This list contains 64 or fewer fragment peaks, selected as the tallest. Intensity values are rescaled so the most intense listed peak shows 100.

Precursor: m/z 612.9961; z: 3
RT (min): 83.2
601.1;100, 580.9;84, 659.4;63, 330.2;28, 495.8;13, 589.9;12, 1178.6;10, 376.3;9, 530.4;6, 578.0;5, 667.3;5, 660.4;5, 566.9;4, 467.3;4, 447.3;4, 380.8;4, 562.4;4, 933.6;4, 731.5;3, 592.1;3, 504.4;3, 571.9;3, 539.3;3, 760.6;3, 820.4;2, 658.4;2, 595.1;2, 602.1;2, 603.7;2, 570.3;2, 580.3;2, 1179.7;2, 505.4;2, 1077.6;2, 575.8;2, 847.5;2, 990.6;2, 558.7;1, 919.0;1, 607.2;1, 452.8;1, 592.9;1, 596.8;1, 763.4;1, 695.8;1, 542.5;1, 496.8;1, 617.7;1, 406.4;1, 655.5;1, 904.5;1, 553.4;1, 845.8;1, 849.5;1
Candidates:
- (tmt)-EQFEGLGSTPDAK(tmt), 0.99
Share of listed intensity explained: 62%
Marked peaks: 580.9 b9-H2O 2+; 659.4 y4; 330.2 y4 2+; 495.8 b7 2+; 589.9 b9 2+; 1178.6 b9; 376.3 y1; 530.4 b8-H2O 2+; 660.4 y4 iso1; 467.3 b6 2+; 447.3 y2; 380.8 y5 2+; 562.4 y3; 933.6 b6; 539.3 b8 2+; 760.6 y5; 820.4 b5; 1179.7 b9 iso1; 1077.6 b8; 847.5 y6; 990.6 b7; 904.5 y7

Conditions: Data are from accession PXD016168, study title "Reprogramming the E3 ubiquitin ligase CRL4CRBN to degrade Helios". The biological source of the sample is Homo sapiens. Experimental condition: run type: fraction series; strain: Jurkat; material: cells; health: T-cell acute lymphoblastic leukemia cell line; time: 4 hours; tmt channels: vehicle (DMSO) x3, ALV1 1 µM, ALV2 1 µM; fraction: 13. Enzymatic digestion was performed using trypsin. MS instrument: Orbitrap Fusion Lumos | fragmentation: CID. Low-resolution MS/MS; allow 0.5 m/z on fragment masses.